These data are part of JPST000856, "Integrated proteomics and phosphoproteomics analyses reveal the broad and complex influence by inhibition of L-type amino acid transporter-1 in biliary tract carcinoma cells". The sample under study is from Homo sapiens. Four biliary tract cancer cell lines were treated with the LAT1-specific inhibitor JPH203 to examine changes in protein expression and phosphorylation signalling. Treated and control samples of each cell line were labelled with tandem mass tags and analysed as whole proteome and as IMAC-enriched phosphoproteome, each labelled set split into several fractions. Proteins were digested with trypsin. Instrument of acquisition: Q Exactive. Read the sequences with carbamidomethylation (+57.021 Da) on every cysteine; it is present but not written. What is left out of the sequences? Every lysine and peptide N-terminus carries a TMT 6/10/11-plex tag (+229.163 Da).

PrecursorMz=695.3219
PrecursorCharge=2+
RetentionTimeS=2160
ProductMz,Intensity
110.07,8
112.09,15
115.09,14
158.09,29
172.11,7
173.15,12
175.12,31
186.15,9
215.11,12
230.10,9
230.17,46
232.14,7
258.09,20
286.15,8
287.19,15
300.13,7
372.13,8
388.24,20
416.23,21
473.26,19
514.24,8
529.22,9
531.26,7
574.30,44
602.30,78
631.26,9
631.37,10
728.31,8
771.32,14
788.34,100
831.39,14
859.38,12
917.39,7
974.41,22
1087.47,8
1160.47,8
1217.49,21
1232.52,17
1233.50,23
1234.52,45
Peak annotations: 112.09 is imm R-17 | 158.09 is y(1)-17 | 175.12 is y(1) | 215.11 is y(2)-17 | 230.10 is internal PC-28 | 230.17 is tag ion | 232.14 is y(2) | 258.09 is internal PC | 286.15 is y(3)-17 | 287.19 is b(1) | 372.13 is internal PCGG | 388.24 is a(2) | 416.23 is b(2) | 473.26 is b(3) | 514.24 is y(7)-17 | 531.26 is y(7) | 574.30 is a(4) | 602.30 is b(4) | 771.32 is y(9)-17 | 788.34 is y(9) | 831.39 is a(6) | 859.38 is b(6) | 917.39 is y(10) | 974.41 is y(11) | 1087.47 is b(10)
Ranked matches:
1. GEGEPCGGGGAGR (prob. 99%)
Modified residues: only the fixed ones | Formula: C51[13C]4H89N18[15N]O21S | Calculated monoisotopic mass: 1388.6306 Da | Error: -0.9 ppm | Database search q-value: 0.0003 | Stretches of unproven order: P5-C6